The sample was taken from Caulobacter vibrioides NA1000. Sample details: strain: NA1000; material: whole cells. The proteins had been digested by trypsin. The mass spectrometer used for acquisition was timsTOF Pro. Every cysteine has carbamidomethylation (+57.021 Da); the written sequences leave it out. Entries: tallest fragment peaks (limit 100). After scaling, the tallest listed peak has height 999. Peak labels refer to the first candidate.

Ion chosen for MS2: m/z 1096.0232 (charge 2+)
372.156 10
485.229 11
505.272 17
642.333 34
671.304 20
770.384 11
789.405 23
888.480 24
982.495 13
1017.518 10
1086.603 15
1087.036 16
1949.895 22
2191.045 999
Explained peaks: 505.272 = y5, 642.333 = y6 +H, 789.405 = y7 +F, 888.480 = y8 +V, 1086.603 = y10 +VV, 1949.895 = y19, 485.229 = b5, 671.304 = b7 +AD, 1087.036 = precursor-H2O 2+, 2191.045 = precursor
Rank 1: IQGADADFGDDVVVFHAGTTR (very likely)
Modifications: none
Mass error: -1.1 ppm
Explained intensity: 96%
Bonds covered: 8 of 20
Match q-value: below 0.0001
Species: Caulobacter vibrioides
Observed mass: 2190.032 Da
Order not fixed by the main ion series: I1-Q2, G3-D5, A6-D7, F8-D11, A17-R21